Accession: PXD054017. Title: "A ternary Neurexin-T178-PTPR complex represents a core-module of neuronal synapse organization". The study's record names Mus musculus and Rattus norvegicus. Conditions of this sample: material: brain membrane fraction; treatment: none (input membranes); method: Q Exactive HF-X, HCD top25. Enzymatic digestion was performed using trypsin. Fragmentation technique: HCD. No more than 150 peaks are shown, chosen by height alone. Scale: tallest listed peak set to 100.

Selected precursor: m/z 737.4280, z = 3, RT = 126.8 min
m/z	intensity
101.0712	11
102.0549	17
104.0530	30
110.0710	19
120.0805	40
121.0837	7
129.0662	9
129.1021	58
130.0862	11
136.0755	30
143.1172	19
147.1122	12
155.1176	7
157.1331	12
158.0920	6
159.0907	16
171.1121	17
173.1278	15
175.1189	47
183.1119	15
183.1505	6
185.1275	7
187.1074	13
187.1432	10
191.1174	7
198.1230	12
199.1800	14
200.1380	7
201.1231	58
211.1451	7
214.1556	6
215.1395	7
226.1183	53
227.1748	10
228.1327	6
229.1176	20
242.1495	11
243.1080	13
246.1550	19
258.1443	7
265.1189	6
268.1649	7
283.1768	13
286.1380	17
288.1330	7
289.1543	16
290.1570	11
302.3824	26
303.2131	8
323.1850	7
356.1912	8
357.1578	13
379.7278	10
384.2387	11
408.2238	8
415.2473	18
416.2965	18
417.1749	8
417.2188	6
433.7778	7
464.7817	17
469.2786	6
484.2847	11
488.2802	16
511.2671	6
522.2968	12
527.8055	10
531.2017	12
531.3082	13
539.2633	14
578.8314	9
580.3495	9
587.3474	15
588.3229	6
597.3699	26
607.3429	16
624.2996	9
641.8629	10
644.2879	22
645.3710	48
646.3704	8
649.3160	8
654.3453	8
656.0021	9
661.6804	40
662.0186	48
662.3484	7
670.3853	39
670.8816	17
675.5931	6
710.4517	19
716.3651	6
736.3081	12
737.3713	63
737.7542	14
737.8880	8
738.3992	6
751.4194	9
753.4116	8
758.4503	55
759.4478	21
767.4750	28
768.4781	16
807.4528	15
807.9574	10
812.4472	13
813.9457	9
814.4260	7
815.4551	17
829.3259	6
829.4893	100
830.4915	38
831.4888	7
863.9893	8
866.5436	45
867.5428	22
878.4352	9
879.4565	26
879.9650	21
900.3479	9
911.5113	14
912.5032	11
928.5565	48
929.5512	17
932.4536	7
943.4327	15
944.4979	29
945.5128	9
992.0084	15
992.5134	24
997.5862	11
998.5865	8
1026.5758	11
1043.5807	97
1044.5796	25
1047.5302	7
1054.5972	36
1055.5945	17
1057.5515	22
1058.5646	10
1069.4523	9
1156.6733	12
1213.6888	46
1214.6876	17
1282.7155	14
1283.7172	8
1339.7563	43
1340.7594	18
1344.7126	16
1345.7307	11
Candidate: KNQLILGVMGIDVALNDIKR - 99%
Mods: none
Elemental formula: C97H172N28O28S
Theoretical neutral mass: 2209.2617 Da
Precursor error: +0.2 ppm
Explained intensity: 54%
Backbone bonds with an ion: 15 of 19
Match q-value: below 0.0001
Measured neutral mass: 2209.262 Da
Peak identities: Imm-Q at 101.0712, Imm-M at 104.0530, int. LG-CO at 143.1172, int. AL-CO at 157.1331, y1-NH3 at 158.0920, int. LG at 171.1121, y1 at 175.1189, int. AL at 185.1275, int. LI-CO at 199.1800, y3-NH3++ at 200.1380, int. ID-CO at 201.1231, int. QL-CO at 214.1556, b2-NH3 at 226.1183, int. LI at 227.1748, int. LN at 228.1327, int. ID at 229.1176, int. QL at 242.1495, int. NQ at 243.1080, int. GID at 286.1380, int. GVM at 288.1330, y2 at 303.2131, y5++ at 323.1850, int. NQL at 356.1912, y6++ at 379.7278, b7++ at 384.2387, y7++ at 415.2473, y3 at 416.2965, int. MGID at 417.1749, b8++ at 433.7778, y8++ at 464.7817, int. NQLI at 469.2786, b4 at 484.2847, y9++ at 522.2968, b10++ at 527.8055, y10++ at 578.8314, b5-NH3 at 580.3495, b5 at 597.3699, y11++ at 607.3429, b12++ at 641.8629, y5 at 645.3710, y5 iso1 at 646.3704, b6 at 710.4517, y6 at 758.4503, y6 iso1 at 759.4478, b7 at 767.4750, b7 iso1 at 768.4781, y15++ at 807.4528, y15++ iso1 at 807.9574, y7-NH3 at 812.4472, y7 at 829.4893, y7 iso1 at 830.4915, y7 iso2 at 831.4888, y16++ at 863.9893, b8 at 866.5436, b8 iso1 at 867.5428, y8 at 928.5565, y8 iso1 at 929.5512, b18-H2O++ at 945.5128, b9 at 997.5862, b9 iso1 at 998.5865, y9 at 1043.5807, y9 iso1 at 1044.5796, b10 at 1054.5972, b10 iso1 at 1055.5945, y10 at 1156.6733, y11 at 1213.6888, y11 iso1 at 1214.6876, b12 at 1282.7155, b12 iso1 at 1283.7172, y12 at 1344.7126, y12 iso1 at 1345.7307